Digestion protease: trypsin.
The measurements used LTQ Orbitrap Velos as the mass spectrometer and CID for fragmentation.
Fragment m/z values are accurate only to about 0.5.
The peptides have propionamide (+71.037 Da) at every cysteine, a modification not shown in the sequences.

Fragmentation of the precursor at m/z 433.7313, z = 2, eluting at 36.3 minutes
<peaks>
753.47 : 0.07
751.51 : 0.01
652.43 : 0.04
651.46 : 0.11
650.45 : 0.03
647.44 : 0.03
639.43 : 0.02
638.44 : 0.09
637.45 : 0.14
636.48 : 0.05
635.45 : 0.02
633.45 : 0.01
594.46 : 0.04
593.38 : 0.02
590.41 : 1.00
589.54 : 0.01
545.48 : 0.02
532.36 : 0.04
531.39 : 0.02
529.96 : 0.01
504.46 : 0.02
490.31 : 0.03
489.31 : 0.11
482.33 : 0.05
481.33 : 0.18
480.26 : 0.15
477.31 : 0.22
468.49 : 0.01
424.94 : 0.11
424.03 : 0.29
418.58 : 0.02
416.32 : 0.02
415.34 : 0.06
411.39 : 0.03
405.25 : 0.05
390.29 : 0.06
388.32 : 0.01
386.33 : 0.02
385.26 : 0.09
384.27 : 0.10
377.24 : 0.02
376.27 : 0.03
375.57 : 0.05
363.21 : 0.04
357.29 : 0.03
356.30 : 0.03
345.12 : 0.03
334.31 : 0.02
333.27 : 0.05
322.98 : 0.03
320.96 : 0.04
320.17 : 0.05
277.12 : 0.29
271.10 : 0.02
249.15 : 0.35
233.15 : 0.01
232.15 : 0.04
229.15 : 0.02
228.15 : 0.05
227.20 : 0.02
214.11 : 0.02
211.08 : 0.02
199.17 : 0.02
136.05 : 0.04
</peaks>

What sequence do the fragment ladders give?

The uncharged mass of the precursor at m/z 433.7313 (2+) is 865.448 Da.

Starting from water plus a proton (19.018), the y series reads from the C-terminus:
y2 232.15: +213.13 = a gap (could be G + R, or N + V, in either order)
y3 363.21: +131.06 = M
y4 477.31: +114.10 = N
y5 590.41: +113.10 = L/I
y6 753.47: +163.06 = Y
From the last y ion up to MH+: 112.99 = L/I

Here is the b series, read from the N-terminus and starting from a proton (1.007):
b2 277.12: +276.11 = a gap (could be E + F, or E + M(+15.99), or L/I + Y, in either order)
b3 390.29: +113.17 = L/I
b4 504.46: +114.17 = N
MH+ - H2O - last b ion: 343.98 = a stretch of undetermined residues

Sequence with mass gaps: LYLNM<213.13>. L = Leu or Ile.

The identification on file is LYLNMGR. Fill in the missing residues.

The gap of 213.13 is GR, calculated 213.123.
Calculated mass 865.448 Da; observed 865.448 Da.

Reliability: secure
Peak assignments:
590.41	y5
249.15	a2
277.12	b2
477.31	y4
753.47	y6
390.29	b3
136.05	imm Y
363.21	y3
232.15	y2
504.46	b4